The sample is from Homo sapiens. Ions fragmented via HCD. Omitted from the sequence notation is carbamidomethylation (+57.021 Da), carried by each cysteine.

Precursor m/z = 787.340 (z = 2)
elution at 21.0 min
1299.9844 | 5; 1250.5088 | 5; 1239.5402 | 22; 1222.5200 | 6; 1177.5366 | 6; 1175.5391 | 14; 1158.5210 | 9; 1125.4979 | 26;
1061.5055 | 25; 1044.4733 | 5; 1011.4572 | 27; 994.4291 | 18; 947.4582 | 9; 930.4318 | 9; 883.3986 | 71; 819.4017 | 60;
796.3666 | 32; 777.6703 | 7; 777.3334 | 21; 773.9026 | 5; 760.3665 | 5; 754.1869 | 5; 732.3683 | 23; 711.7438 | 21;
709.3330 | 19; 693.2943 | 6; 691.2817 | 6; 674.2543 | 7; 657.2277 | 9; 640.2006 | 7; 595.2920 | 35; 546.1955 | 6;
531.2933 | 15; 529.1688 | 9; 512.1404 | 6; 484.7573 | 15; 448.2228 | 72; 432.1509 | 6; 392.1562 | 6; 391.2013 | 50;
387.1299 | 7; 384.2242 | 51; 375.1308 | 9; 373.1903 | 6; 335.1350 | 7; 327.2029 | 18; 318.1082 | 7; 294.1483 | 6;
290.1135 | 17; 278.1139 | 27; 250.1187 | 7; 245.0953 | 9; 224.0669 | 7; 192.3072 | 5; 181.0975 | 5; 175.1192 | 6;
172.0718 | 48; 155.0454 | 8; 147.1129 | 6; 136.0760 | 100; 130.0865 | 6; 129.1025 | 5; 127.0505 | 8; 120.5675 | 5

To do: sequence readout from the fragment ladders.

The neutral mass calculated from the precursor m/z 787.340 and charge 2+ is 1572.665 Da.

Beginning at water plus a proton (19.018), read the y ions from the C-terminus:
y1 147.1129: +128.0951 = K
y2 294.1483: +147.0354 = M(+15.99)
y3 391.2013: +97.0530 = P
y4 448.2228: +57.0215 = G
y5 595.2920: +147.0692 = F
y6 709.3330: +114.0410 = N
y7 796.3666: +87.0336 = S
y8 883.3986: +87.0320 = S
y9 1011.4572: +128.0586 = Q
y10 1125.4979: +114.0407 = N
y11 1239.5402: +114.0423 = N
Delta mass, final y ion to intact peptide (MH+): 334.13 = a gap of unknown composition

b series, read from the N-terminus, starting from a proton (1.007):
b2 172.0718: +171.0645 = tentatively G + N, order unknown
b3 335.1350: +163.0632 = Y
b? 691.2817: +356.1467 = a gap of unknown composition

Putting the steps together: [171.0645 Da]YNNQSSNFGPM[Oxidation]K. This is not a full sequence.

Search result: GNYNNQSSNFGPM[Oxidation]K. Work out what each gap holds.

171.0645 Da is GN, whose residues add up to 171.064.
Whole peptide: calculated 1572.663 Da, measured 1572.665.

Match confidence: high, 99%
Peak assignments: 147.1129 y1 +K; 294.1483 y2 +M[Oxidation]; 391.2013 y3 +P; 448.2228 y4 +G; 595.2920 y5 +F; 709.3330 y6 +N; 796.3666 y7 +S; 883.3986 y8 +S; 1011.4572 y9 +Q; 1125.4979 y10 +N; 1239.5402 y11 +N; 172.0718 b2 +GN; 335.1350 b3 +Y; 691.2817 b6 +NNQ; 129.1025 y1-18; 130.0865 y1-17; 327.2029 y3-64; 373.1903 y3-18; 384.2242 y4-64; 531.2933 y5-64; 732.3683 y7-64; 819.4017 y8-64; 947.4582 y9-64; 994.4291 y9-17; 1061.5055 y10-64; 1175.5391 y11-64; 1222.5200 y11-17; 693.2943 y12-17^2; 155.0454 b2-17; 318.1082 b3-17; 432.1509 b4-17; 546.1955 b5-17; 674.2543 b6-17; 245.0953 int PM[Oxidation]; 250.1187 int NY-28; 278.1139 int NY; 392.1562 int NYN; 136.0760 imm Y